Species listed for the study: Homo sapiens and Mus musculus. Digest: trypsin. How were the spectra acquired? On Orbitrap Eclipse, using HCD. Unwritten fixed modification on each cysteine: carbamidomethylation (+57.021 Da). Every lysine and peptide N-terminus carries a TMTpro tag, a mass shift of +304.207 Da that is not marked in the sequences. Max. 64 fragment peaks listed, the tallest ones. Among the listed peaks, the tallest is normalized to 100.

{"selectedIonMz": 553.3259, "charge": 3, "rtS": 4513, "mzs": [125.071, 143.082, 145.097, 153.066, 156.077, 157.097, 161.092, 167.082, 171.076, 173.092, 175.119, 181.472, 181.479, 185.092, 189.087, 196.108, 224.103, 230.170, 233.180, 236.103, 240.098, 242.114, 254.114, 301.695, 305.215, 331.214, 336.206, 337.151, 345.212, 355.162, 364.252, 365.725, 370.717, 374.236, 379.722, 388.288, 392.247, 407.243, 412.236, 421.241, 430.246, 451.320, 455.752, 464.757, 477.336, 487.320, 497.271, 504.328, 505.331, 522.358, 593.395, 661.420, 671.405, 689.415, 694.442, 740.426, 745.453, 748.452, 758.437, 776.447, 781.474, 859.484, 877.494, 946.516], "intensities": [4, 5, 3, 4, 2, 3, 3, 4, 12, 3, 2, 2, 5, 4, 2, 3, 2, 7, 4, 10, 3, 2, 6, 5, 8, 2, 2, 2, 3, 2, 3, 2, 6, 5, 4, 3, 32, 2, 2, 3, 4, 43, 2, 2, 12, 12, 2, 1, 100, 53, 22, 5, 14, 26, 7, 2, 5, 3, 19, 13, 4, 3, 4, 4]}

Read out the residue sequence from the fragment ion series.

Precursor (3+) at m/z 553.3259: neutral mass 1656.956 Da.

y series, read from the C-terminus, starting from water plus a proton (19.018):
y1 451.320: +432.302 = K(+304.21)
y2 522.358: +71.038 = A
y3 593.395: +71.037 = A
y4 694.442: +101.047 = T
y5 781.474: +87.032 = S
Delta mass, final y ion to intact peptide (MH+): 876.49 = an unresolved gap

b-ion ladder, read starting at the N-terminus, from a single proton (1.007):
b1 392.247: +391.240 = S with the terminal +304.21
b2 505.331: +113.084 = L/I
b4 689.415: +184.084 = possibly P + S
b5 776.447: +87.032 = S
b6 877.494: +101.047 = T

Combined: SL(184.084 Da)STSTAAK. These steps give only the mass of each gap. Leu and Ile weigh the same, so both are written L.

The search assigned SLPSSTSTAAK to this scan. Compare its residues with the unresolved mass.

184.084 = PS (calculated 184.085)
The peptide's calculated mass is 1656.954 Da.

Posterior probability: 99%
Annotation:
y1 451.320
y2 522.358
y3 593.395
y4 694.442
y5 781.474
b1 392.247
b2 505.331
b4 689.415
b5 776.447
b6 877.494
b2-H2O 487.320
b4-H2O 671.405
b5-H2O 758.437
b6-H2O 859.484
b7-H2O 946.516
a1 364.252
a2 477.336
a4 661.420
a5 748.452
int. AA 143.082
int. TA-CO 145.097
int. PS-CO 157.097
int. ST-CO 161.092
int. PS-H2O 167.082
int. ST-H2O 171.076
int. TA 173.092
int. PS 185.092
int. ST 189.087
intact tag 305.215